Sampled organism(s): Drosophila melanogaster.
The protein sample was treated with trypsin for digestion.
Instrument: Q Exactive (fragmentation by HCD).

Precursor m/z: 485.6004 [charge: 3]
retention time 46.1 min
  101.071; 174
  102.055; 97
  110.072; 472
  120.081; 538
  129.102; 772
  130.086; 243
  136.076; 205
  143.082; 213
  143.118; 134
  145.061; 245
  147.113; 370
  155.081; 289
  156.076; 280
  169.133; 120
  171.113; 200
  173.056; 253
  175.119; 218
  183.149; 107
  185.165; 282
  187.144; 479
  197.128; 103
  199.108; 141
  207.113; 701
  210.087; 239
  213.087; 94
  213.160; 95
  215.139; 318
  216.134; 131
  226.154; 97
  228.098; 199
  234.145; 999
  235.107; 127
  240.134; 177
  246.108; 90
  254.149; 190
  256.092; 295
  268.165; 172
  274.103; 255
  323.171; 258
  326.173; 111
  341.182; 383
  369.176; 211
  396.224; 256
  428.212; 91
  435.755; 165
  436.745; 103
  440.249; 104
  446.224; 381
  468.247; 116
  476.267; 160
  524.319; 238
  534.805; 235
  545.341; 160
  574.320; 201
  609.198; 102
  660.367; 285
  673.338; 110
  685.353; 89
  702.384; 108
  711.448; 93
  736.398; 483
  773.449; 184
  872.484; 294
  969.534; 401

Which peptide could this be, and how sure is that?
{"N(+0.98)GTIVPGLQKPDSK": "98%"}

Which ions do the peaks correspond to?
147.113 -> y1; 234.145 -> y2; 446.224 -> y4; 574.320 -> y5; 702.384 -> y6; 872.484 -> y8; 436.745 -> y8^2; 969.534 -> y9; 534.805 -> y10^2; 173.056 -> b2; 274.103 -> b3; 129.102 -> y1-H2O; 130.086 -> y1-NH3; 216.134 -> y2-H2O; 428.212 -> y4-H2O; 685.353 -> y6-NH3; 476.267 -> y9-H2O^2; 256.092 -> b3-H2O; 369.176 -> b4-H2O; 468.247 -> b5-H2O; 145.061 -> a2; 246.108 -> a3; 254.149 -> internal VPG; 268.165 -> internal PGL; 341.182 -> internal KPD; 396.224 -> internal PGLQ; 524.319 -> internal PGLQK; 101.071 -> immonium Q

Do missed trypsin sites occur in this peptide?
No site was missed.

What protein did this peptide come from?
Splicing factor SRp54 (Srp54, O61646), residues 101 to 114.

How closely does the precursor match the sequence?
The calculated m/z equals 485.5998; accordingly, the error equals +1.2 ppm.

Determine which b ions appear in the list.
b2 and b3.